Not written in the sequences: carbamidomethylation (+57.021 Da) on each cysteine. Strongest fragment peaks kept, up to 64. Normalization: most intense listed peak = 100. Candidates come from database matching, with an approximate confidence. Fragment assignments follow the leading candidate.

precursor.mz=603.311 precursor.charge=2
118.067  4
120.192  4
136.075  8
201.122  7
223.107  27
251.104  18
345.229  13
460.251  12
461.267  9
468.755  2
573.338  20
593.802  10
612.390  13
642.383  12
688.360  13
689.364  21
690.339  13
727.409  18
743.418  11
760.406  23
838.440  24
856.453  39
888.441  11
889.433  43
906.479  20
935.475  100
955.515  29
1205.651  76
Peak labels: 612.390 is y5, 727.409 is y6, 856.453 is y7, 955.515 is y8, 251.104 is b2, 838.440 is y7-H2O, 223.107 is a2, 136.075 is imm. Y
Ranked matches:
#1 SYVEDQPVLR (high)
Theoretical neutral mass: 1204.6088 Da
Bonds covered: 4 of 9
From protein: NADH dehydrogenase (ubiquinone) complex I, assembly factor 6 homolog (sicily, Q9VYS5)
Residues: 128-137
Species: Drosophila melanogaster
Precursor neutral mass: 1204.607 Da

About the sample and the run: Biological source: Drosophila melanogaster. Sample details: strain: S2 cells; material: nuclear extract; extract: immunoprecipitation eluate. Digestion enzyme: trypsin. MS instrument: Orbitrap Fusion Lumos.